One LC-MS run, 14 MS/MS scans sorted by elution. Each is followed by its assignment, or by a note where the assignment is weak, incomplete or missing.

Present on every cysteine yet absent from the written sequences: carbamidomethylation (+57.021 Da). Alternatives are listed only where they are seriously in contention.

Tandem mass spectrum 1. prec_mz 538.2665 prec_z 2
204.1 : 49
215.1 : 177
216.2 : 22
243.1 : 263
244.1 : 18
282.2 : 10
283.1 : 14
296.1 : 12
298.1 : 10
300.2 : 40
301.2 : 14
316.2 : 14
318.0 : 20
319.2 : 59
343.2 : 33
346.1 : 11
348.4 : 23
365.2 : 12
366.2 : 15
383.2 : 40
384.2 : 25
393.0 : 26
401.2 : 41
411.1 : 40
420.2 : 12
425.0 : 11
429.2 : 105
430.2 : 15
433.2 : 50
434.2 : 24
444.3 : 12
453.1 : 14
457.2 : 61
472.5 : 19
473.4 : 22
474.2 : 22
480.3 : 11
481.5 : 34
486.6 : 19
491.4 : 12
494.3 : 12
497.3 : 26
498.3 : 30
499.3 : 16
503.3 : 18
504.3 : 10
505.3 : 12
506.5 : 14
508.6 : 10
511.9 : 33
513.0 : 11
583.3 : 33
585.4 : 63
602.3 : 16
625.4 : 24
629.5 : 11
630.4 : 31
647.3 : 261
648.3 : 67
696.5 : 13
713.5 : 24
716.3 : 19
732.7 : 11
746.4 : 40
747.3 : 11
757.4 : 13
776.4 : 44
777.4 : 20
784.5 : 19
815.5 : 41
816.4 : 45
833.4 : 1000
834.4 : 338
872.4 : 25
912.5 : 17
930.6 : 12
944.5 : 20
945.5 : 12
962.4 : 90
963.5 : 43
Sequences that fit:
- IEGEITNN[Deamidated]GK: 95%
Peak assignments: y2 = 204.1, a2 = 215.1, b2 = 243.1, b3 = 300.2, y3 = 319.2, a4 = 401.2, b4-H2O = 411.1, b4 = 429.2, b4 M+1 = 430.2, y4 = 433.2, b6-H2O = 625.4, y6-NH3 = 630.4, y6 = 647.3, y6 M+1 = 648.3, y7 = 776.4, y7 M+1 = 777.4, y8-H2O = 815.5, y8-NH3 = 816.4, y8 = 833.4, y8 M+1 = 834.4, b8 = 872.4, y9-H2O = 944.5, y9-H2O M+1 = 945.5, y9 = 962.4, y9 M+1 = 963.5

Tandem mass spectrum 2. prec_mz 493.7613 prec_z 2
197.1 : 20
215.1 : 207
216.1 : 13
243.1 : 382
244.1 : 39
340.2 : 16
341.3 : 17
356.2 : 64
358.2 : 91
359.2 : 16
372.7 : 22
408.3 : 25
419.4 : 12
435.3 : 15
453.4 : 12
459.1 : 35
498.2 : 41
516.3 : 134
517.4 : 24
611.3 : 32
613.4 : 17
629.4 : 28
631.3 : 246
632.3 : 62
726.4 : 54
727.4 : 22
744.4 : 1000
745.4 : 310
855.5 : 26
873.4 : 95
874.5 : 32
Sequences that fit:
- IELDGTPNK: 99%
Peak assignments: a2 = 215.1, b2 = 243.1, y3-H2O = 340.2, b3 = 356.2, y3 = 358.2, y3 M+1 = 359.2, y7++ = 372.7, y4 = 459.1, y5-H2O = 498.2, y5 = 516.3, y5 M+1 = 517.4, b6-H2O = 611.3, b6 = 629.4, y6 = 631.3, y6 M+1 = 632.3, y7 = 744.4, y7 M+1 = 745.4, y8-H2O = 855.5, y8 = 873.4, y8 M+1 = 874.5

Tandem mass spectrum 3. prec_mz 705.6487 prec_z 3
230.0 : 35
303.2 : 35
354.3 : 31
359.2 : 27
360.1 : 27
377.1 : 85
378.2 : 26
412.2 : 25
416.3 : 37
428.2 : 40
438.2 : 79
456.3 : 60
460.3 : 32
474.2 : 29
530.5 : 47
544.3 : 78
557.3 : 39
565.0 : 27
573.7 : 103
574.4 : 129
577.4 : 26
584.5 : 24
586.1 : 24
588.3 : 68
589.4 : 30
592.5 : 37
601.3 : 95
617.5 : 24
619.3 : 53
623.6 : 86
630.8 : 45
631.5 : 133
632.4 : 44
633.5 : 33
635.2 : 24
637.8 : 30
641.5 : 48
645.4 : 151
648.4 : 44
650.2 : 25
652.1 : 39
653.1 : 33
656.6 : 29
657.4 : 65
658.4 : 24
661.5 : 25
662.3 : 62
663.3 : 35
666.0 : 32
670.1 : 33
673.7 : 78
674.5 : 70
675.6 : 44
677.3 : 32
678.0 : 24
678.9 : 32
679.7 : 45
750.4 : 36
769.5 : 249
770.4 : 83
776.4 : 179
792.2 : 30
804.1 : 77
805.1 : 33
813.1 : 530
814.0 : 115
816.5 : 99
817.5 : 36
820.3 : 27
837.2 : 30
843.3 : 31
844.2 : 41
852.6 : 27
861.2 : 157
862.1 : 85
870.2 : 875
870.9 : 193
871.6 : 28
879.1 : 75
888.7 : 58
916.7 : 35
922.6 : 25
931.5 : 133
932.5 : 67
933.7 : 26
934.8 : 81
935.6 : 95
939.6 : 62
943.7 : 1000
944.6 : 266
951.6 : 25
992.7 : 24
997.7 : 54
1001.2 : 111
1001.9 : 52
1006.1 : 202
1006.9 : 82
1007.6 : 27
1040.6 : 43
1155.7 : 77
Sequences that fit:
- NDFNSFEDSKN[Deamidated]DIQNQAK: 90%
Peak assignments: b2 = 230.0, b3 = 377.1, b3 M+1 = 378.2, y4 = 460.3, y10++ = 573.7, y5 = 588.3, y5 M+1 = 589.4, y11++ = 631.5, y13++ = 769.5, y14++ = 813.1, y7 = 816.5, y7 M+1 = 817.5, y15++ = 870.2, y8 = 931.5, y8 M+1 = 932.5, y16++ = 943.7, y17++ = 1001.2

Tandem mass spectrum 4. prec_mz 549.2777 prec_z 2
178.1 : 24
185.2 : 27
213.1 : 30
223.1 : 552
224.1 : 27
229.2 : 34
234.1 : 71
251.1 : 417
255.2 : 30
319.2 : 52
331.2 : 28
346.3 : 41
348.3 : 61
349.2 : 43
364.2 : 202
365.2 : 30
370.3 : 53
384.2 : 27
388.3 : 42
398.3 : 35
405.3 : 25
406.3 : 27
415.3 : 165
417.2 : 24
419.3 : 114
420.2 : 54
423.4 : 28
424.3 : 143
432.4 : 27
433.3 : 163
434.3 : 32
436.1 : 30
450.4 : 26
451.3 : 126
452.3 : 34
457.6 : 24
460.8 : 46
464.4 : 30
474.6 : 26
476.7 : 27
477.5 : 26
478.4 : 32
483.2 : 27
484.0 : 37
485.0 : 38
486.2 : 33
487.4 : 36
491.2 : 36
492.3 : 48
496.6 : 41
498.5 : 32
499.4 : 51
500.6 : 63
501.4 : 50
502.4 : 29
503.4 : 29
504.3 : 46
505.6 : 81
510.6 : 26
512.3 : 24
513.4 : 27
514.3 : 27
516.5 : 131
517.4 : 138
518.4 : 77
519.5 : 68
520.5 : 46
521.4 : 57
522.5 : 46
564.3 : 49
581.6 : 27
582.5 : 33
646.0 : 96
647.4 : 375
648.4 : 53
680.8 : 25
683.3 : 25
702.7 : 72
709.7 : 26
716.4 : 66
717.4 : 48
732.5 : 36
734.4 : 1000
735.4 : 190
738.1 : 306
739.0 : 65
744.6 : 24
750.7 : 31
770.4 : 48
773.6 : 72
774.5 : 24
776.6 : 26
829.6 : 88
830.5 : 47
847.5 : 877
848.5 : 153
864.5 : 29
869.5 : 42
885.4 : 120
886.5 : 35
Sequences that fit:
- SYLSLN[Deamidated]ANSK: 55%
- SYLSLNAN[Deamidated]SK: 45%
Same sequence; the site is what is uncertain.
Peak assignments (best match): a2 = 223.1, y2 = 234.1, b2 = 251.1, y3-NH3 = 331.2, b3-H2O = 346.3, y3 = 348.3, b3 = 364.2, b3 M+1 = 365.2, y8-H2O++ = 415.3, y4 = 419.3, y8++ = 424.3, b4-H2O = 433.3, b4-H2O M+1 = 434.3, b4 = 451.3, b4 M+1 = 452.3, y5-NH3 = 517.4, b5 = 564.3, y6 = 647.4, y6 M+1 = 648.4, y7-H2O = 716.4, y7 = 734.4, y7 M+1 = 735.4, y8-H2O = 829.6, y8 = 847.5, y8 M+1 = 848.5, b8 = 864.5

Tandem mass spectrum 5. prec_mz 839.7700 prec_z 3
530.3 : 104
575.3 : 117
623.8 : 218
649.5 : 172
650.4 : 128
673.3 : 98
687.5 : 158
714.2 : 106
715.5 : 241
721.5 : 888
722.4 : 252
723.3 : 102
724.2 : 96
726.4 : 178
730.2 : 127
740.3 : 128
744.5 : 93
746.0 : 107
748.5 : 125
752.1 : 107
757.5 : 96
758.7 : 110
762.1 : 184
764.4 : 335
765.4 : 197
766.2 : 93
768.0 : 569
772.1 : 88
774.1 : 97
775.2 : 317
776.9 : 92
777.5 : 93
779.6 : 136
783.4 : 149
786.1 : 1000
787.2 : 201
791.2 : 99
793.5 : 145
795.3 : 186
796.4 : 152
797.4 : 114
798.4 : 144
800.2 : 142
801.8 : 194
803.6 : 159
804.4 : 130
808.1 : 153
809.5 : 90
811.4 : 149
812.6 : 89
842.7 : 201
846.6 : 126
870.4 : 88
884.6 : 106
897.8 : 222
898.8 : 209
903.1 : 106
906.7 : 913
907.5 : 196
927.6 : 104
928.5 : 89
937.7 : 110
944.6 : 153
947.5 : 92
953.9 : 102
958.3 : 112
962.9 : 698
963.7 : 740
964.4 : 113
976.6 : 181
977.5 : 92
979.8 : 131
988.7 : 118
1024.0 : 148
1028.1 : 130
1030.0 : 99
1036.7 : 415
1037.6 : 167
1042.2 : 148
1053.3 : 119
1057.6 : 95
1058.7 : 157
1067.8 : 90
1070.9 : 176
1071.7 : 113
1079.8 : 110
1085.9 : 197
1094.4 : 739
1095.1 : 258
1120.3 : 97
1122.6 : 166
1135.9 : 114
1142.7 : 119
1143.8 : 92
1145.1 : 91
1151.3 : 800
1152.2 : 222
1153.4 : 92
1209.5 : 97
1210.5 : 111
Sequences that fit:
- NTDNFIQIEPVRLPDGIYQQR picked at isotope +1: 95%
Peak assignments: y12++ = 721.5, y6 = 764.4, y6 M+1 = 765.4, y19+++ = 768.0, y13++ = 786.1, y14++ = 842.7, y15++ = 906.7, y16++ = 962.9, y8 = 976.6, y8 M+1 = 977.5, y17++ = 1036.7, y19++ = 1151.3

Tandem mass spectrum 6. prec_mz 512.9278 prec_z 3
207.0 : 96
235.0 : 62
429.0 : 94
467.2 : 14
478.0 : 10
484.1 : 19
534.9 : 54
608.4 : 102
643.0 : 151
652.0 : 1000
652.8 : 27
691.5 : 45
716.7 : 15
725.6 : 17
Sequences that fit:
- SFSFSEIDHLLNK: 90%
Peak assignments: a2 = 207.0, b2 = 235.0, y11-H2O+++ = 429.0, y9++ = 534.9, y10++ = 608.4, y11-H2O++ = 643.0, y11++ = 652.0

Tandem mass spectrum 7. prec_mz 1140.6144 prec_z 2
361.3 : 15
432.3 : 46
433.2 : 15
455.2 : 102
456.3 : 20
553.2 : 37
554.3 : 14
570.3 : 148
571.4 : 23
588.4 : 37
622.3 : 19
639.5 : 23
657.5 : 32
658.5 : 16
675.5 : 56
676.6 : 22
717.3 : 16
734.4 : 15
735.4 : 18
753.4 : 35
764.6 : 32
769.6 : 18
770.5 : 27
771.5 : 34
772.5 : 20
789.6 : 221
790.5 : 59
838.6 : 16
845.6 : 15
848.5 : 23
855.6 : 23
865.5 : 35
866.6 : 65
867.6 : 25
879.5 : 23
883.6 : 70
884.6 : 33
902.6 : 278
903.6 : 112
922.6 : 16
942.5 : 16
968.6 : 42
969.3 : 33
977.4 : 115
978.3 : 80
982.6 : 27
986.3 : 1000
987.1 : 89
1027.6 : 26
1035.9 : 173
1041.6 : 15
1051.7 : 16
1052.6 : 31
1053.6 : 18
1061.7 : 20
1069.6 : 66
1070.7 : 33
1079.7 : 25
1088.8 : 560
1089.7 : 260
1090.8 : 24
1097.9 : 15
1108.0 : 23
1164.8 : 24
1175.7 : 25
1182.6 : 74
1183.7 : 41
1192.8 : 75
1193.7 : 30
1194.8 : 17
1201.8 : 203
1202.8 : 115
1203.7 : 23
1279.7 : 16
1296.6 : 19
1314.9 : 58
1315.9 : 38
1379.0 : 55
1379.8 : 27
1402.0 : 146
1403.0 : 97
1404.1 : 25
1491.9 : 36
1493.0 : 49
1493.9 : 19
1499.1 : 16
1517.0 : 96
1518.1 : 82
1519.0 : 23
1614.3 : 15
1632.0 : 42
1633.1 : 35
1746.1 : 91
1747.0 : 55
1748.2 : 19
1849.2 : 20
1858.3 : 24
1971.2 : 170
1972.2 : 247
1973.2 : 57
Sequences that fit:
- PLVPQNDDSLLWINSGVATLK: 99%
Peak assignments: y4 = 432.3, y4 M+1 = 433.2, y6 = 588.4, y7-H2O = 657.5, y7 = 675.5, y7 M+1 = 676.6, b7 = 764.6, y8 = 789.6, y8 M+1 = 790.5, b8 = 879.5, y9 = 902.6, y9 M+1 = 903.6, y18-H2O++ = 977.4, y18++ = 986.3, y19++ = 1035.9, b10 = 1079.7, y10 = 1088.8, y10 M+1 = 1089.7, a11 = 1164.8, b11-NH3 = 1175.7, b11 = 1192.8, b11 M+1 = 1193.7, y11 = 1201.8, y11 M+1 = 1202.8, y12 = 1314.9, y12 M+1 = 1315.9, b12 = 1379.0, b12 M+1 = 1379.8, y13 = 1402.0, y13 M+1 = 1403.0, b13 = 1491.9, y14 = 1517.0, y14 M+1 = 1518.1, y15 = 1632.0, y15 M+1 = 1633.1, y16 = 1746.1, y16 M+1 = 1747.0, y18 = 1971.2, y18 M+1 = 1972.2

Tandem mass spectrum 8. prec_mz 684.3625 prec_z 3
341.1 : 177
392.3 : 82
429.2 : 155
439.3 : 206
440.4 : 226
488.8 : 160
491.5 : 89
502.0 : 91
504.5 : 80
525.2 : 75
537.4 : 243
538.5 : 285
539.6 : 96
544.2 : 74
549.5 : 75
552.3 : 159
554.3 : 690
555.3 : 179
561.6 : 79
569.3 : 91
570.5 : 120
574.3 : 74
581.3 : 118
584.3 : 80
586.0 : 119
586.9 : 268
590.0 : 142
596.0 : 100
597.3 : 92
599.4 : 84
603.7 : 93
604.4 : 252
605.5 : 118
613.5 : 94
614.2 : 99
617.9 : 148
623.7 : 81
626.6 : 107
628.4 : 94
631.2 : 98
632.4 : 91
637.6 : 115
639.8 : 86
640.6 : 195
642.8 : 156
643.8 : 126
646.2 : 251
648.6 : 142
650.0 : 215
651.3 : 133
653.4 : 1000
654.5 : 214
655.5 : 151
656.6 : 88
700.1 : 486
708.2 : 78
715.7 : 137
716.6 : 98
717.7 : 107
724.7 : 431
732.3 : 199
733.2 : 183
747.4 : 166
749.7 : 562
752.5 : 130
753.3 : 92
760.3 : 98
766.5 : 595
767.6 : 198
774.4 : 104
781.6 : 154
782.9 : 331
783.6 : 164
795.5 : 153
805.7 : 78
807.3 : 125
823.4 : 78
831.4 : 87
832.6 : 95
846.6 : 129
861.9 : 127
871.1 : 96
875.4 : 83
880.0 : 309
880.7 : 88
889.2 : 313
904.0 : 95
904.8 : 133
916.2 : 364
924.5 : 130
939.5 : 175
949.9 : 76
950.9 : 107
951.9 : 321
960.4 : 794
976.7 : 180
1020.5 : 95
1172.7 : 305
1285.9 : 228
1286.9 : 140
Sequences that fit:
- IDYLVQEDPVLLVDYTR: 99%
Peak assignments: b3 = 392.3, y3 = 439.3, b8++ = 488.8, b9++ or y4-NH3 = 537.4, y9++ = 538.5, y4 = 554.3, y4 M+1 = 555.3, b10++ or y10-H2O++ = 586.9, y10++ = 596.0, b5 = 604.4, b5 M+1 = 605.5, y5 = 653.4, y5 M+1 = 654.5, b12++ = 700.1, y12++ = 724.7, b13++ = 749.7, y6 = 766.5, y6 M+1 = 767.6, b10 = 1172.7

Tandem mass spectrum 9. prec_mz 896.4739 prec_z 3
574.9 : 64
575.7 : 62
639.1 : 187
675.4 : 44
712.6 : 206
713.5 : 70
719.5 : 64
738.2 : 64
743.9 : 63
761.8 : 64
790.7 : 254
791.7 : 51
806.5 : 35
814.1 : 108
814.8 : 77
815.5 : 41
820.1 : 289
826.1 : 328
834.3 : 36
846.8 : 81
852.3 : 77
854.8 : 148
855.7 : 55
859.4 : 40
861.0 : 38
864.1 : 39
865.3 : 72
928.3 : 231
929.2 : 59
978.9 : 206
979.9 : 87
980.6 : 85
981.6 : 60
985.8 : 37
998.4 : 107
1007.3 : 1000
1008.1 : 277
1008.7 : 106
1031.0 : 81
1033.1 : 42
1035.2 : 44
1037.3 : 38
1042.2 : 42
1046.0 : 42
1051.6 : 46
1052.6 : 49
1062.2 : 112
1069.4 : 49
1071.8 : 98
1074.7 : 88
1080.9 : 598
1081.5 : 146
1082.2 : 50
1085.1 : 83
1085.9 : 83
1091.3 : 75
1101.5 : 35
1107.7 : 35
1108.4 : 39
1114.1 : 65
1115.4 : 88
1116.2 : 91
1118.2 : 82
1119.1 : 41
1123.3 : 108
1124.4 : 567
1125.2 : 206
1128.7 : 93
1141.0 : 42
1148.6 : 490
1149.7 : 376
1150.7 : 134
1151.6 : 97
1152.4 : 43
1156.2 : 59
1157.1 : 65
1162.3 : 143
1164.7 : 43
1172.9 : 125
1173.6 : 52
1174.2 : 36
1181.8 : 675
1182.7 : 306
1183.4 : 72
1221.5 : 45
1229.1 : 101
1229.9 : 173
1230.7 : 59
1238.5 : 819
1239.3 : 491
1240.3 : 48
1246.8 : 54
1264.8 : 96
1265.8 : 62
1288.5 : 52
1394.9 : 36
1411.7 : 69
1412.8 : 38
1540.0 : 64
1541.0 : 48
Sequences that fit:
- LVINSFGTFQ[Deamidated]GVFKPASSSFNPLTK: 70%
- LVIN[Deamidated]SFGTFQGVFKPASSSFNPLTK: 20%
Same sequence; the site is what is uncertain.
Peak assignments (best match): y12++ = 639.1, y13++ = 712.6, y6 = 719.5, y15++ = 790.7, y7 = 806.5, b8-NH3 = 815.5, y23+++ = 826.1, b16++ or y16++ = 854.8, y17++ = 928.3, y18++ = 978.9, y19++ = 1007.3, y10 = 1051.6, y20++ = 1080.9, b10 = 1108.4, b21++ or y21-H2O++ = 1115.4, y21++ = 1124.4, y11 = 1148.6, y11 M+1 = 1149.7, y22++ = 1181.8, y23-H2O++ = 1229.1, y23++ = 1238.5, b12 = 1264.8, b12 M+1 = 1265.8, b13 = 1411.7, b13 M+1 = 1412.8

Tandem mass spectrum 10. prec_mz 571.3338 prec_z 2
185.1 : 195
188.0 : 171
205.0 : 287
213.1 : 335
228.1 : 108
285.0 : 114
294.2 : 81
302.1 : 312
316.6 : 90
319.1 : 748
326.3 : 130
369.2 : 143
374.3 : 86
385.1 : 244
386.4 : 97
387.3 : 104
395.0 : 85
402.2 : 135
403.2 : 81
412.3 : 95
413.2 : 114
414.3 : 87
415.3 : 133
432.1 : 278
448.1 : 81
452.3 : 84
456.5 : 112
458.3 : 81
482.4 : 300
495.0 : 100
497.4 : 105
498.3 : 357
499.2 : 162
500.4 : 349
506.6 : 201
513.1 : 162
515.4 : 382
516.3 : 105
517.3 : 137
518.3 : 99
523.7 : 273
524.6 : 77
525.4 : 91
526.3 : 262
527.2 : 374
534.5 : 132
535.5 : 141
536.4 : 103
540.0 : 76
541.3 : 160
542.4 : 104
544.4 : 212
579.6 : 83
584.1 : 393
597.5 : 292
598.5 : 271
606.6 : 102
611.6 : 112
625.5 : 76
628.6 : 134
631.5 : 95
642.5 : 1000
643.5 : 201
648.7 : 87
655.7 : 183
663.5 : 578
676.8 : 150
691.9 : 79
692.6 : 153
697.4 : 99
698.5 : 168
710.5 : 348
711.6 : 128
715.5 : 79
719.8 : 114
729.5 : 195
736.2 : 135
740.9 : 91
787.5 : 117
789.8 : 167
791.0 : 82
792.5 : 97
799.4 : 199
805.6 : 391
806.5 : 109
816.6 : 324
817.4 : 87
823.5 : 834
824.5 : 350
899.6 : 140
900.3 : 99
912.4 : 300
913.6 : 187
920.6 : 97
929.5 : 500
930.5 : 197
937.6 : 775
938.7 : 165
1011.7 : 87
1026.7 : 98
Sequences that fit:
- VIISSPIINW: 99%
Peak assignments: a2 = 185.1, y1 = 205.0, b2 = 213.1, y2 = 319.1, b3 = 326.3, b4 = 413.2, y3 = 432.1, b5-H2O = 482.4, b5 = 500.4, y4-H2O = 527.2, y5-NH3 = 625.5, y5 = 642.5, y5 M+1 = 643.5, b7 = 710.5, b7 M+1 = 711.6, y6 = 729.5, b8-H2O = 805.6, b8-H2O M+1 = 806.5, y7 = 816.6, y7 M+1 = 817.4, b8 = 823.5, b8 M+1 = 824.5, y8 = 929.5, y8 M+1 = 930.5, b9 = 937.6, b9 M+1 = 938.7

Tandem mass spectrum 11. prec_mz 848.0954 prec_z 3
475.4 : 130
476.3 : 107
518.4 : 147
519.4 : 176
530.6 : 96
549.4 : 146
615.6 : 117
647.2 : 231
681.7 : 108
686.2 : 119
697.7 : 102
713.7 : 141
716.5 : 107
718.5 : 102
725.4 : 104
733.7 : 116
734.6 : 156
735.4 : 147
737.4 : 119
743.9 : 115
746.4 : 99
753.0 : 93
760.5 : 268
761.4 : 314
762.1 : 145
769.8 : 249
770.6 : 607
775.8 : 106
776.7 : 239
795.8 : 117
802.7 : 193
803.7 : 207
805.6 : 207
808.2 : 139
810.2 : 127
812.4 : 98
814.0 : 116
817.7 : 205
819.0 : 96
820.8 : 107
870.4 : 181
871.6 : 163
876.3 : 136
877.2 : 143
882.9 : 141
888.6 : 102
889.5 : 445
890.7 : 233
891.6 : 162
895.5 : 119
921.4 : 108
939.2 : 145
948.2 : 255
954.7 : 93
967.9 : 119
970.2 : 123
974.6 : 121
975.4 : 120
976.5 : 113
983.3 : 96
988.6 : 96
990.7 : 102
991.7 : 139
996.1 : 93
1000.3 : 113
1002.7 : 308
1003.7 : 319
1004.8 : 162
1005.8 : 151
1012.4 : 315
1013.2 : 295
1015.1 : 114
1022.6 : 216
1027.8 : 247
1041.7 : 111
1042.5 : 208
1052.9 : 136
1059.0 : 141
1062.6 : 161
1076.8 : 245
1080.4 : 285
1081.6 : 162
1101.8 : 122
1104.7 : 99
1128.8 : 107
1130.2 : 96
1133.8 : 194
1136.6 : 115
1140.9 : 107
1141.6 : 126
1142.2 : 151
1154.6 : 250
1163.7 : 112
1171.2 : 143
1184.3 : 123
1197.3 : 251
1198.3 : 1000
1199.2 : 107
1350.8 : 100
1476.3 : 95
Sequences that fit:
- N[Deamidated]TANFSQGGLYSANLLELEEEIK picked at isotope +1: 40%
- NTAN[Deamidated]FSQGGLYSANLLELEEEIK picked at isotope +1: 25%
- NTANFSQGGLYSANLLELEEEIK picked at isotope +2: 15%
- NTANFSQGGLYSAN[Deamidated]LLELEEEIK picked at isotope +1: 5%
A deamidated peptide is hard to tell from a heavier isotope of the unmodified one.
Peak assignments (best match): y4 = 518.4, b5 = 549.4, b7-H2O = 746.4, y6 = 760.5, b15-H2O++ = 761.4, b15++ = 770.6, y7 = 889.5, y7 M+1 = 890.7, b18++ = 948.2, y8 = 1002.7, b19-H2O++ = 1003.7, b19++ = 1012.4, b21++ = 1141.6, b11 = 1154.6, b22++ = 1198.3

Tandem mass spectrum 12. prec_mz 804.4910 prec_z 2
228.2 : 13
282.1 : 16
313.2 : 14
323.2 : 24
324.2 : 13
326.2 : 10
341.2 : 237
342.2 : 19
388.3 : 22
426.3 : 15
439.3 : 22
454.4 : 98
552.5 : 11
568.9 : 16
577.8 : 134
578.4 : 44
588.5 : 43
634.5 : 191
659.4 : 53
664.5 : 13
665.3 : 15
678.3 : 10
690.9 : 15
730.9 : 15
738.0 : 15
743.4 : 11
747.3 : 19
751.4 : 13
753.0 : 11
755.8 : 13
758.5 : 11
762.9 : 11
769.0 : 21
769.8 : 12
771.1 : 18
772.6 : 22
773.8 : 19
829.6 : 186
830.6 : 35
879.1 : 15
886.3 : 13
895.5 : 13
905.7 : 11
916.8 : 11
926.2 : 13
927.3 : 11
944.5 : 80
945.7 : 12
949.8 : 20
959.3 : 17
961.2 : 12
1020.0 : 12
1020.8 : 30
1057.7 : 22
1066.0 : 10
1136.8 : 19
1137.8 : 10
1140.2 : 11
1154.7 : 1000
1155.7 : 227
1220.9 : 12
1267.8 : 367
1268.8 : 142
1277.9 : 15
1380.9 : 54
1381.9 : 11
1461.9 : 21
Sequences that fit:
- NLILPIN[Deamidated]GLASIGAIK: 98%
Peak assignments: b3-H2O = 323.2, b3 = 341.2, y4 = 388.3, b4 = 454.4, y12++ = 577.8, y6 = 588.5, y13++ = 634.5, y7 = 659.4, y8 = 772.6, y9 = 829.6, y9 M+1 = 830.6, y10 = 944.5, y10 M+1 = 945.7, b9 = 949.8, b10 = 1020.8, y11 = 1057.7, y12 = 1154.7, y12 M+1 = 1155.7, y13 = 1267.8, y13 M+1 = 1268.8, y14 = 1380.9, y14 M+1 = 1381.9, b15 = 1461.9

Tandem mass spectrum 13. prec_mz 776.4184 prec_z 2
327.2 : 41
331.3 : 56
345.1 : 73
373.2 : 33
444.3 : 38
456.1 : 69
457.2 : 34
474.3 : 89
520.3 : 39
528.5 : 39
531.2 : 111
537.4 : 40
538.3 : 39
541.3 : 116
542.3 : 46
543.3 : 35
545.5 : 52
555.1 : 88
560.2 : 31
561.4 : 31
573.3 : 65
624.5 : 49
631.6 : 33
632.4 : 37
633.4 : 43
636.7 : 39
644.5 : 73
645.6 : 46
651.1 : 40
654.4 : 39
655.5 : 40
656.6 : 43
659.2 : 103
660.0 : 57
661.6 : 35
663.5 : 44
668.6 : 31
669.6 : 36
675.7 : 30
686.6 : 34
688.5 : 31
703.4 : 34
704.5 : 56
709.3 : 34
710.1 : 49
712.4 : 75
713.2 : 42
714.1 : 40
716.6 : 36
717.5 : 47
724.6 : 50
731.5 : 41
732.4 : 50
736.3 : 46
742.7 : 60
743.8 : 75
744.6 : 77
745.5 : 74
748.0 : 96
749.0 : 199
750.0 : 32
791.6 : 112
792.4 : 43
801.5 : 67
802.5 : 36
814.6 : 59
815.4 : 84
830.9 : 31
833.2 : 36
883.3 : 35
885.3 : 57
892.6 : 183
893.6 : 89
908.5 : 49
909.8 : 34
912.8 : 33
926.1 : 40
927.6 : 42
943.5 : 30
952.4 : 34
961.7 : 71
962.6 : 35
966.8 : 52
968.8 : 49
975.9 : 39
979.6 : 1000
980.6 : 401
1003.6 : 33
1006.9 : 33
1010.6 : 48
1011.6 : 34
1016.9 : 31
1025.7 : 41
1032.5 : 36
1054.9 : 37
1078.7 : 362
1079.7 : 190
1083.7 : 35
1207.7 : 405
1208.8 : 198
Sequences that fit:
- TN[Deamidated]QEVSTFLSLLAK: 85%
- TNQ[Deamidated]EVSTFLSLLAK: 10%
Same sequence; the site is what is uncertain.
Peak assignments (best match): b3-H2O = 327.2, y3 = 331.3, b3 = 345.1, y4 = 444.3, b4-H2O = 456.1, b4 = 474.3, b5 = 573.3, a6 = 632.4, y6 = 644.5, y7 = 791.6, y7 M+1 = 792.4, y8 = 892.6, y8 M+1 = 893.6, b8 = 908.5, y9 = 979.6, y9 M+1 = 980.6, b9-H2O = 1003.6, y10 = 1078.7, y10 M+1 = 1079.7, y11 = 1207.7, y11 M+1 = 1208.8

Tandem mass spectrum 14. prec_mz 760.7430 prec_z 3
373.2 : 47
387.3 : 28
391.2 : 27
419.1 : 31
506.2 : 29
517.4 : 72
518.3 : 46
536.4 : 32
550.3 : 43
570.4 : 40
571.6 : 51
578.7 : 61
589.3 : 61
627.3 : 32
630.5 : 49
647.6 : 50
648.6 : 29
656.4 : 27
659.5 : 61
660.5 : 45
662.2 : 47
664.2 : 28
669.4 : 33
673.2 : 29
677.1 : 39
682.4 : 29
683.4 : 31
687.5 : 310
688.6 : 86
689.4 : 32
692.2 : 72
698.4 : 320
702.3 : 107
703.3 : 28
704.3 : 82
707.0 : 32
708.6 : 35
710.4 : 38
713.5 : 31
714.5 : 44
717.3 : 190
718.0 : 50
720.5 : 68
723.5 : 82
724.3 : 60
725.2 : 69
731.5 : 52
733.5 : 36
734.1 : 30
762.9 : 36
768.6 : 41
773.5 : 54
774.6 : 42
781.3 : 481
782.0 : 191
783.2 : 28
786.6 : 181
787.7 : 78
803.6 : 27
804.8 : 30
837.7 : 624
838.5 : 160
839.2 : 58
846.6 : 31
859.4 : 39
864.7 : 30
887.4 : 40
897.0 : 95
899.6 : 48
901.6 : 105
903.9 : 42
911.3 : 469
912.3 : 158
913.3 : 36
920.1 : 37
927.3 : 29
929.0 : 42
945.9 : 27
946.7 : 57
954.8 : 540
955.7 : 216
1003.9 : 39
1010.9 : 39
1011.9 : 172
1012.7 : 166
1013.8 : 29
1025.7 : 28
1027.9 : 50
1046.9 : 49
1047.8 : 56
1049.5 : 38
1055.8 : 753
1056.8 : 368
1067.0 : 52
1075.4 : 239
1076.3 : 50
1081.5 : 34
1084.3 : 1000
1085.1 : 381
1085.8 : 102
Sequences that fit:
- IGSN[Deamidated]SFIAGFEEQLVGLEIKK: 95%
Peak assignments: b4 = 373.2, y4 = 517.4, y5 = 630.5, y6 = 687.5, y6 M+1 = 688.6, b7-H2O = 702.3, y19+++ = 704.3, y12++ or y20-H2O+++ = 717.3, y20+++ = 723.5, y14++ = 781.3, y7 = 786.6, y7 M+1 = 787.7, y15++ = 837.7, y8 = 899.6, y16++ = 911.3, y17++ = 954.8, y18++ = 1011.9, y19++ = 1055.8, y20++ = 1084.3

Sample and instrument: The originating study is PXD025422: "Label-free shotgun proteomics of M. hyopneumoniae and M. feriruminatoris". Organisms in this study: Mesomycoplasma hyopneumoniae 232 and Mycoplasma feriruminatoris. Experimental condition: strain: 232; material: cells; medium: Hayflick medium without glucose with 0.5% sodium pyruvate; time: 48 h growth. Protease: trypsin. The spectra come from LTQ Orbitrap Velos, and fragmentation was by CID. MS2 resolution: low (0.5 m/z tolerance).